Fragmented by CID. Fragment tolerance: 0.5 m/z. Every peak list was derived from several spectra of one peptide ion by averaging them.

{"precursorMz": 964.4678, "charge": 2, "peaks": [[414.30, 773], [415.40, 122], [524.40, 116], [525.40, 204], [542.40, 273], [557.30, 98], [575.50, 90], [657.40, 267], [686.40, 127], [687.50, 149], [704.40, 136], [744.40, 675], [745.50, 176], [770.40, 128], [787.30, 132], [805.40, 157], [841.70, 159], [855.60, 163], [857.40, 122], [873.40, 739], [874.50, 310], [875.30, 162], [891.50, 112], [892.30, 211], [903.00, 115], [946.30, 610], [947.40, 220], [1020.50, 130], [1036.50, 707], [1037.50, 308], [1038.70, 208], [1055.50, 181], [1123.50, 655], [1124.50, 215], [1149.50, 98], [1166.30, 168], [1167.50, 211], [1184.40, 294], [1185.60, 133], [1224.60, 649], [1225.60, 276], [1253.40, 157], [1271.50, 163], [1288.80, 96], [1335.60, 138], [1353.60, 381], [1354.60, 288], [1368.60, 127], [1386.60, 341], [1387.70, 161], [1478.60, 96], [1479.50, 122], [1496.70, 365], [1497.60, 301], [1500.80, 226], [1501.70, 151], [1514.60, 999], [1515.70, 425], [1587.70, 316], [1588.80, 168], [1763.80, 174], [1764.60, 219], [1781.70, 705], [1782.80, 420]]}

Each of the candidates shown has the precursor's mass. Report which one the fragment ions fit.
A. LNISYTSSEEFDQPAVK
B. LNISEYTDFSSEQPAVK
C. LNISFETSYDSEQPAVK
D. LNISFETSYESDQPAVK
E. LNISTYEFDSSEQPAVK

Option D. b and y ions that find a matching peak: 12 for A, 9 for B, 17 for C, 21 for D and 7 for E.

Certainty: 99%
Identified fragments: 414.30 y4 | 415.40 y4 isotope | 524.40 y5-H2O | 542.40 y5 | 557.30 b5-H2O | 657.40 y6 | 686.40 b6-H2O | 704.40 b6 | 744.40 y7 | 745.50 y7 isotope | 787.30 b7-H2O | 805.40 b7 | 873.40 y8 | 874.50 y8 isotope | 892.30 b8 | 1036.50 y9 | 1037.50 y9 isotope | 1055.50 b9 | 1123.50 y10 | 1124.50 y10 isotope | 1167.50 b10-NH3 | 1184.40 b10 | 1185.60 b10 isotope | 1224.60 y11 | 1225.60 y11 isotope | 1271.50 b11 | 1335.60 y12-H2O | 1353.60 y12 | 1354.60 y12 isotope | 1368.60 b12-H2O | 1386.60 b12 | 1387.70 b12 isotope | 1496.70 b13-H2O | 1497.60 b13-H2O isotope | 1500.80 y13 | 1501.70 y13 isotope | 1514.60 b13 | 1515.70 b13 isotope | 1587.70 y14 | 1588.80 y14 isotope | 1763.80 b16-H2O | 1781.70 b16 | 1782.80 b16 isotope